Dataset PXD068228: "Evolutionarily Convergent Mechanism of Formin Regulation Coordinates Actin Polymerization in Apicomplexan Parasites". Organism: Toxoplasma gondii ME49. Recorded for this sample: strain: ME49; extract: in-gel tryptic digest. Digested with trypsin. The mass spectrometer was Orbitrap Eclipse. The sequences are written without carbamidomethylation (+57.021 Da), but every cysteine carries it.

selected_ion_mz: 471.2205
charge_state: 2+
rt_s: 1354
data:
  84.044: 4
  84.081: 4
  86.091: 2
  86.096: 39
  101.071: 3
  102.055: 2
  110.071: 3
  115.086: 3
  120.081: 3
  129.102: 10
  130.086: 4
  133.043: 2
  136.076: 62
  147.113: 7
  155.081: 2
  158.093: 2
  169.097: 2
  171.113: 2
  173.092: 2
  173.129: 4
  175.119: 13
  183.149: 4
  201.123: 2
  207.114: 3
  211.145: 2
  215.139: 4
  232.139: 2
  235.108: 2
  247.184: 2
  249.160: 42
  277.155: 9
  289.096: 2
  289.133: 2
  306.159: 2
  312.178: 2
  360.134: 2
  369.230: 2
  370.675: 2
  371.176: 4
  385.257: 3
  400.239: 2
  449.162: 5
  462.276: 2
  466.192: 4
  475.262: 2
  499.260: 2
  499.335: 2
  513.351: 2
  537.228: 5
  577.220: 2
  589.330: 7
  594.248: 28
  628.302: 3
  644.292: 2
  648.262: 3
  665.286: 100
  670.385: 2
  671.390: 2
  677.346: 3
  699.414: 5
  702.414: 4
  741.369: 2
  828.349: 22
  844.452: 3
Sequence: LYAGACMR - 99%
PTMs: only the fixed ones
Elemental formula: C39H64N12O11S2
Mass error: +0.6 ppm
Bond coverage: 7 of 7
Organism: Toxoplasma gondii
Assignments: y6 665.29, Y immonium 136.08, a2 249.16, L/I immonium 86.10, y5 594.25, y7 828.35, y1 175.12, b2 277.16, y3-NH3 449.16, y4 537.23, y3 466.19, y6-NH3 648.26, int YA-CO 207.11, y1-NH3 158.09, C(cam) immonium 133.04, y2-NH3 289.13, int YA 235.11, y2 306.16, int AGAC 360.13, y5-NH3 577.22, int GAC 289.10